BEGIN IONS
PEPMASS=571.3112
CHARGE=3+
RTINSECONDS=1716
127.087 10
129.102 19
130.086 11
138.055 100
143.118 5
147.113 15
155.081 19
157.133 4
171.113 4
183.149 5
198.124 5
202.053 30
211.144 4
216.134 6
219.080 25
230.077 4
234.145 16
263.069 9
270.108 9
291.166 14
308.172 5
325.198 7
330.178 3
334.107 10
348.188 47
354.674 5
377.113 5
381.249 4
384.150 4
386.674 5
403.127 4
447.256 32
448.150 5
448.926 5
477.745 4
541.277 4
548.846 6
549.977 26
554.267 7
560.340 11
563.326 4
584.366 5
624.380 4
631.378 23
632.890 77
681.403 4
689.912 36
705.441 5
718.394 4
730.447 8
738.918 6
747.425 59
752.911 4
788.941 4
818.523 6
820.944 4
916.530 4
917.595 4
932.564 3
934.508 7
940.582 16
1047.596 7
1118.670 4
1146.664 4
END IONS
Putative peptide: AM[+15.9949]DNPARPLVAIVGGSK
Est. probability: 0.99
Molecular formula: C73H126N22O23S
Matched intensity: 71%
Cleavages seen: 15 of 16
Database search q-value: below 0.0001
Taxon: Aliivibrio salmonicida
Order taken from the database: P8-L9
Explained peaks: y1-18 129.10; y1-17 130.09; int(VA-28) 143.12; y1 147.11; b2-64 155.08; int(VA) 171.11; int(PL-28) 183.15; int(PL) 211.14; y2-18 216.13; b2 219.08; int(DN) 230.08; y2 234.15; int(M[+15.9949]D) 263.07; b3-64 270.11; y3 291.17; int(PAR) 325.20; y4-18 330.18; b3 334.11; y4 348.19; int(M[+15.9949]DN) 377.11; int(PLVA) 381.25; b4-64 384.15; b7(2+) 386.67; y5 447.26; b4 448.15; b10(2+) 541.28; y11(2+) 548.85; p-64(3+) 549.98; y6 560.34; y12(2+) 584.37; y13-17(2+) 624.38; y7 631.38; y13(2+) 632.89; y14-17(2+) 681.40; y14(2+) 689.91; y8 730.45; y15-17(2+) 738.92; y15(2+) 747.43; y16-64(2+) 788.94; y16(2+) 820.94; y10 940.58

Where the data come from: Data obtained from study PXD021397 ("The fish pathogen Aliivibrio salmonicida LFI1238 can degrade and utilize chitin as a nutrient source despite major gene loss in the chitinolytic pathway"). Sample: Aliivibrio salmonicida LFI1238. The sample: strain: LFI1238; medium: minimal medium with 1% beta-chitin as sole carbon source; time: mid-exponential phase. Proteins were proteolysed with trypsin. Note that the data were acquired on Q Exactive with HCD fragmentation.